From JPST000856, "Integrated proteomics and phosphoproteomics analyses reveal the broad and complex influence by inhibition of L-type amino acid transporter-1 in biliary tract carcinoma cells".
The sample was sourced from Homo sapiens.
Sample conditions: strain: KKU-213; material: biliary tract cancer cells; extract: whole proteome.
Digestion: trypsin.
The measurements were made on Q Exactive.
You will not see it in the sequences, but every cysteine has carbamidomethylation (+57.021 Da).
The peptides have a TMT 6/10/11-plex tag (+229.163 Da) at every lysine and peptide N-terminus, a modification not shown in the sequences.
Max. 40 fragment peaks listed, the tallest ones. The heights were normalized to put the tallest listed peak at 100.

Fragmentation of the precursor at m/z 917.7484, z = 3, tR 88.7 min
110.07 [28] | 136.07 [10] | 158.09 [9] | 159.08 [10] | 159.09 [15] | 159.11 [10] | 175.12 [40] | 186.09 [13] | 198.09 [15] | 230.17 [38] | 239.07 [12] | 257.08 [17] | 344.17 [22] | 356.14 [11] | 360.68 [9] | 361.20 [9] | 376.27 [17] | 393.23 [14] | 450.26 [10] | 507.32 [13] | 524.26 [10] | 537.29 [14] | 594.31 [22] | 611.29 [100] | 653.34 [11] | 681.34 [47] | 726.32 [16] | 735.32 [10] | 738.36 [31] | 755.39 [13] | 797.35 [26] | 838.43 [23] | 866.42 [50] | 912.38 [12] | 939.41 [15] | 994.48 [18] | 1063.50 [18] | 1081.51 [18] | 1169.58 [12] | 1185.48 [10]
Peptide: YGSGSGQQSVTGVEASDDAN(deam)SYWR (0.99)
Modified residues: deamidation on N20; Precursor mass error: -0.9 ppm; Cleavages seen: 17 of 23; Species: Homo sapiens
Peak labels:
m/z 175.12: y1 +R
m/z 361.20: y2 +W
m/z 524.26: y3 +Y
m/z 611.29: y4 +S
m/z 726.32: y5 +N(deam)
m/z 797.35: y6 +A
m/z 912.38: y7 +D
m/z 1185.48: y10 +ASD
m/z 393.23: b1 +Y
m/z 450.26: b2 +G
m/z 537.29: b3 +S
m/z 594.31: b4 +G
m/z 681.34: b5 +S
m/z 738.36: b6 +G
m/z 866.42: b7 +Q
m/z 994.48: b8 +Q
m/z 1081.51: b9 +S
m/z 158.09: y1-NH3
m/z 344.17: y2-NH3
m/z 1063.50: b9-H2O
m/z 653.34: a5
m/z 838.43: a7
m/z 159.08: TG internal
m/z 186.09: GQ internal
m/z 136.07: Imm-Y
m/z 159.09: Imm-W
m/z 230.17: cleaved tag